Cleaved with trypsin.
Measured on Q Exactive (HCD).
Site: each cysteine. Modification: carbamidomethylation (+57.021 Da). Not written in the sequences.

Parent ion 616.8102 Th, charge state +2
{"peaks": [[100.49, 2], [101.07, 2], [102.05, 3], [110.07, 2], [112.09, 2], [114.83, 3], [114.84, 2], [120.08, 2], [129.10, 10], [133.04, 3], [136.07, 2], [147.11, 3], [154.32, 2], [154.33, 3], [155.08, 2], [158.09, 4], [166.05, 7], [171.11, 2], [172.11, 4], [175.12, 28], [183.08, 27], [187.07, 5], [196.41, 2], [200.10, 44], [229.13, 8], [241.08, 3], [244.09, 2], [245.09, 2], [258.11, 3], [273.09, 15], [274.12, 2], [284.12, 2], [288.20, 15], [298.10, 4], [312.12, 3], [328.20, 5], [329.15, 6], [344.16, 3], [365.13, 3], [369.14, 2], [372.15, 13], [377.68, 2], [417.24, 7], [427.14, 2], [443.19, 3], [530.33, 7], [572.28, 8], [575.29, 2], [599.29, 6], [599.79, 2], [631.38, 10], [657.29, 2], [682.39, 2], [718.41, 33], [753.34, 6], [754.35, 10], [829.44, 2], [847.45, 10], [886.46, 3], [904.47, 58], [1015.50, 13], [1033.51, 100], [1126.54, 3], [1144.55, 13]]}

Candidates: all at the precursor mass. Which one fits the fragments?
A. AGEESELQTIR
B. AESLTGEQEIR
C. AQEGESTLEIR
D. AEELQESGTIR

Final answer: C, AQEGESTLEIR.

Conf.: near certain, 99%
Fragment annotation: 101.07 is imm Q; 102.05 is imm E; 112.09 is imm R-NH3; 158.09 is y1-NH3; 172.11 is a2; 175.12 is y1; 183.08 is b2-NH3; 187.07 is EG internal; 200.10 is b2; 258.11 is QE internal; 288.20 is y2; 312.12 is b3-NH3; 329.15 is b3; 369.14 is b4-NH3; 417.24 is y3; 530.33 is y4; 572.28 is y10-H2O^2+; 631.38 is y5; 718.41 is y6; 829.44 is y7-H2O; 847.45 is y7; 886.46 is y8-H2O; 904.47 is y8; 1015.50 is y9-H2O; 1033.51 is y9; 1144.55 is y10-NH3